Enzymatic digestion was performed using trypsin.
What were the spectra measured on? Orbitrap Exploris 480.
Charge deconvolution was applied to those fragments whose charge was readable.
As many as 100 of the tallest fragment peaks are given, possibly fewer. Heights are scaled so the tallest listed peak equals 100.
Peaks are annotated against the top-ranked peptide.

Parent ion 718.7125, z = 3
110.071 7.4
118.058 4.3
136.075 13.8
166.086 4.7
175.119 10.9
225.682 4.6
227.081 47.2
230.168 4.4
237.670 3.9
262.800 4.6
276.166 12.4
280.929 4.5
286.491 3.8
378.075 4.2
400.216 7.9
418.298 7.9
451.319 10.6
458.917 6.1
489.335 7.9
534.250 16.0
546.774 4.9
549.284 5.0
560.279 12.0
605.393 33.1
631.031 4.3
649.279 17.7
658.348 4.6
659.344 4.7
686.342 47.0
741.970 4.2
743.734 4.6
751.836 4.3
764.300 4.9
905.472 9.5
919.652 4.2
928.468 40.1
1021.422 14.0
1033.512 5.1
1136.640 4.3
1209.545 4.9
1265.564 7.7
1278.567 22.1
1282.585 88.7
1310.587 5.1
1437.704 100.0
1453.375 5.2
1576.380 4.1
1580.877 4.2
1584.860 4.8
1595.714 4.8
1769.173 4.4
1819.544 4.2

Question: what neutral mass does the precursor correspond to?
2153.116 Da, from (m/z − 1.00728) × 3.

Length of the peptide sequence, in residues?
Residues: 13.

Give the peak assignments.
b3 at 686.342; b5 at 928.468; y3 at 605.393; Imm-Y at 136.075; y1 at 451.319; b4²⁺ at 400.216; Imm-H at 110.071; b2 at 549.284; a3 at 658.348

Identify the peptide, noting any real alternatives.
[TMTpro]-DEHLEYLETDPGK[TMTpro] 0.98